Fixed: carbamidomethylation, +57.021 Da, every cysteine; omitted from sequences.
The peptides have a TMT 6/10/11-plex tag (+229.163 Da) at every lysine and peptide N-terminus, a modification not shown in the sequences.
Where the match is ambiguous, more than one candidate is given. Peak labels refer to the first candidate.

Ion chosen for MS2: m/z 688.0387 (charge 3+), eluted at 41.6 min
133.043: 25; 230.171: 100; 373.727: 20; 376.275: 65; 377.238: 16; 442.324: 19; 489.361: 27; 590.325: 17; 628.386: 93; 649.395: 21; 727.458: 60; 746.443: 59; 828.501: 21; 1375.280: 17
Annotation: 376.275 y1, 489.361 y2, 649.395 y3, 746.443 y4, 373.727 y4^2, 442.324 b2, 628.386 b4, 727.458 b5, 828.501 b6, 133.043 Imm-C(cam), 230.171 tag ion
Top candidate: VIGEVTSGCPSPCLK 99%
Modified residues: only the fixed ones
Calculated mass: 2061.1004 Da
Error: -3.0 ppm
Matched intensity: 91%
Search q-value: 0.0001
Taxon: Danio rerio
Stretches of unproven order: V1-I2, G3-E4, S7-S11

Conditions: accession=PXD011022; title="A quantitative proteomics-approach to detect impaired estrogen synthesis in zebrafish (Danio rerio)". Biological source: Danio rerio. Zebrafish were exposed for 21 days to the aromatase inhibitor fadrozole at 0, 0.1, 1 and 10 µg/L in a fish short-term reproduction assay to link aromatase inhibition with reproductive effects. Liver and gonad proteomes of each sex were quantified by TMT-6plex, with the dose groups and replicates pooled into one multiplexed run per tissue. The sample: material: liver; time: 21 days exposure. Proteins were subjected to digestion with trypsin. Tandem mass spectra were obtained on Q Exactive.